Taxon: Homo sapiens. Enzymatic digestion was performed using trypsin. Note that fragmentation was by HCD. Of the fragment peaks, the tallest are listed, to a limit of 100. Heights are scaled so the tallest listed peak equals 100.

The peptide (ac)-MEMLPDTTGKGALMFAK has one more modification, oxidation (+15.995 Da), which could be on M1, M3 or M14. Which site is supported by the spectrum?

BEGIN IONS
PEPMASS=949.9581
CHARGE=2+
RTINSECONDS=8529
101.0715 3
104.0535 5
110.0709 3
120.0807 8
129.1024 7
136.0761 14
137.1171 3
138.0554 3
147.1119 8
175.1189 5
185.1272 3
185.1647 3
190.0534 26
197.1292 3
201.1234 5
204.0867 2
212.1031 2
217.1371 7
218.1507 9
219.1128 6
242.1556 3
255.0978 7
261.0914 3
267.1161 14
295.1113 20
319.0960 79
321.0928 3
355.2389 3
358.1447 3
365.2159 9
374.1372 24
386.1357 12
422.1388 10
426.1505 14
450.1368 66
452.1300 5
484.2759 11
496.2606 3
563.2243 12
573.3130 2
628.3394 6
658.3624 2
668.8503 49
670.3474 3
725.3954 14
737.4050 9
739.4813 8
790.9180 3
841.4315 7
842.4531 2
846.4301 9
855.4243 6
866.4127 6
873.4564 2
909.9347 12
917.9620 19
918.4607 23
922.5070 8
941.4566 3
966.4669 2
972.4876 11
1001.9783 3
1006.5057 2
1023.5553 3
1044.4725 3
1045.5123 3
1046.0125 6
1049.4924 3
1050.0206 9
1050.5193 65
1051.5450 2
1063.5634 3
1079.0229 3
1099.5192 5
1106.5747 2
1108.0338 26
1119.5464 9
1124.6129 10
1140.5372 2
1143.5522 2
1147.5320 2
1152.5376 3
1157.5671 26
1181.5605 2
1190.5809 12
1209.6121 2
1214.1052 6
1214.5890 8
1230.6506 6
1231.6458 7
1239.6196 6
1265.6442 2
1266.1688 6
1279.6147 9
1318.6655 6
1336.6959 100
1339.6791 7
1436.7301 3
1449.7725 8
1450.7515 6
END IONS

Modification site M1, peptide (ac)-M(ox)EMLPDTTGKGALMFAK. Compatible with b1+ at 190.0534, b2+ at 319.0960 and y16++ at 855.4243: M1. Not compatible: M3. b2+ at 319.0960, b3+ at 450.1368 and y13+ at 1336.6959 can be explained by M1 but not by M14.

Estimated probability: 0.99
What each peak is:
- y13+, 1336.6959
- b2+, 319.0960
- b3+, 450.1368
- y13++, 668.8503
- b1+, 190.0534
- parent-CH4SO++ isotope, 918.4607
- parent-CH4SO++, 917.9620
- y14++, 725.3954
- b4+, 563.2243
- b3-CH4SO+, 386.1357
- a3+, 422.1388
- y11+, 1124.6129
- y3+, 365.2159
- y2+, 218.1507
- y7+, 737.4050
- y16-H2O++, 846.4301
- y14+, 1449.7725
- immonium F, 120.0807
- y9+, 922.5070
- y1+, 147.1119
- b2-CH4SO+, 255.0978
- y1-H2O+, 129.1024
- y13-H2O+, 1318.6655
- int(FA), 219.1128
- y12+, 1239.6196
- y16++, 855.4243
- y2-NH3+, 201.1234
- immonium M, 104.0535
- y4+, 496.2606
- y15++, 790.9180
- y10+, 1023.5553
- parent-NH3++, 941.4566
- int(EM), 261.0914
- int(AL), 185.1272